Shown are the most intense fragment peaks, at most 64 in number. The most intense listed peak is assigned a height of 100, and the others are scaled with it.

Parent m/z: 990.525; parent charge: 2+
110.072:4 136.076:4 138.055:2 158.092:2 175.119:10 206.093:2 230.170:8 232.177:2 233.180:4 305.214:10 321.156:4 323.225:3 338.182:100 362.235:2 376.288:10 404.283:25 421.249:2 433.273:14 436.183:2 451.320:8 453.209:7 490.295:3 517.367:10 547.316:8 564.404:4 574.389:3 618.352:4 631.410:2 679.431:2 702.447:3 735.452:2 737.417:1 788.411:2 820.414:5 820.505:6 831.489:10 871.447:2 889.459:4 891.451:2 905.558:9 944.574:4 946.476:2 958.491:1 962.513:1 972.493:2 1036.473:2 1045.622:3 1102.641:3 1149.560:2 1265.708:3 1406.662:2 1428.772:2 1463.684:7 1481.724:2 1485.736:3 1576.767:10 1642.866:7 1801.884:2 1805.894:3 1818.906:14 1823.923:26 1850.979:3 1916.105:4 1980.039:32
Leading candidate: (tmtpro)-VIGGAEITGYYVN(deam)YR
Reliability: confident
Runners-up: n/a
Molecular formula: C85[13C]7H139N19[15N]2O27; Monoisotopic mass: 1979.0325 Da; Intensity explained: 63%; Protein: Myomesin-1-like (LOC103061972, A0A9F2QWU4); Protein positions: 955-969; Protein's organism: Python bivittatus; Neutral mass: 1979.035 Da
Fragment matches:
y1	175.12
y2	338.18
y3	453.21
y8	1036.47
y9	1149.56
y12	1406.66
y13	1463.68
y14	1576.77
b1	404.28
b2	517.37
b3	574.39
b4	631.41
b5	702.45
b6	831.49
b7	944.57
b8	1045.62
b9	1102.64
b10	1265.71
b11	1428.77
b13	1642.87
y1-NH3	158.09
y2-NH3	321.16
y3-NH3	436.18
a1	376.29
precursor	1980.04
immonium Y	136.08
tag ion	305.21

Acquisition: Origin (species): Python bivittatus. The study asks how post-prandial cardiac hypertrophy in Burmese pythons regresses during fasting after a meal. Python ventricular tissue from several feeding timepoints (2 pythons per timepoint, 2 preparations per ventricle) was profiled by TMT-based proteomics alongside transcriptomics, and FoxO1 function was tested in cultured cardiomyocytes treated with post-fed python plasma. The proteins underwent trypsin digestion. What were the spectra measured on? Q Exactive HF-X. Note that fragments of known charge are reported as if singly charged.